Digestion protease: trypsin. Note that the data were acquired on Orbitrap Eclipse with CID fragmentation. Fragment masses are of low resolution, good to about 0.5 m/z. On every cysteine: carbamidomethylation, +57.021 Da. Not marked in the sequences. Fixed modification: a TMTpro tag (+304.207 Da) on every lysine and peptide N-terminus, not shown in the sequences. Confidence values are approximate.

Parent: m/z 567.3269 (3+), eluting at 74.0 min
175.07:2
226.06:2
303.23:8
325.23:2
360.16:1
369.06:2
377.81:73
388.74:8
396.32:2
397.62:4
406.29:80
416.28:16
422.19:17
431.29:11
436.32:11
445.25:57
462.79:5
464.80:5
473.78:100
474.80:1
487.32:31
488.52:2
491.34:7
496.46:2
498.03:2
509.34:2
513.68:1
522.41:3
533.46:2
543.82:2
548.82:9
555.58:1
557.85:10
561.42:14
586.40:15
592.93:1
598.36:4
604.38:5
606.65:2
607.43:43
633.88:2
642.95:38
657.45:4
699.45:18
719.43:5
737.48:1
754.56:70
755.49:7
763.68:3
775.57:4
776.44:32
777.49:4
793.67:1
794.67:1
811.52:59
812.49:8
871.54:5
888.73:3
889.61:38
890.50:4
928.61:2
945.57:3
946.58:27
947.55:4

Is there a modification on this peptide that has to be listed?
Negative.

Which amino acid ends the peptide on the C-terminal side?
Arginine (R)

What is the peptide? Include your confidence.
  DLADGIGPAVALQR, near certain

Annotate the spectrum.
303.23 = y2, 416.28 = y3, 487.32 = y4, 586.40 = y5, 657.45 = y6, 754.56 = y7, 377.81 = y7 2+, 811.52 = y8, 406.29 = y8 2+, 462.79 = y9 2+, 491.34 = y10 2+, 533.46 = b2, 604.38 = b3, 719.43 = b4, 776.44 = b5, 388.74 = b5 2+, 889.61 = b6, 445.25 = b6 2+, 946.58 = b7, 473.78 = b7 2+, 522.41 = b8 2+, 557.85 = b9 2+, 607.43 = b10 2+, 642.95 = b11 2+, 699.45 = b12 2+, 763.68 = b13 2+, 871.54 = b6-H2O, 928.61 = b7-H2O, 464.80 = b7-H2O 2+, 598.36 = b10-H2O 2+, 548.82 = y11 2+ or b9-H2O 2+, 561.42 = precursor-H2O 3+, 488.52 = y4 M+1, 755.49 = y7 M+1, 777.49 = b5 M+1, 812.49 = y8 M+1, 890.50 = b6 M+1, 947.55 = b7 M+1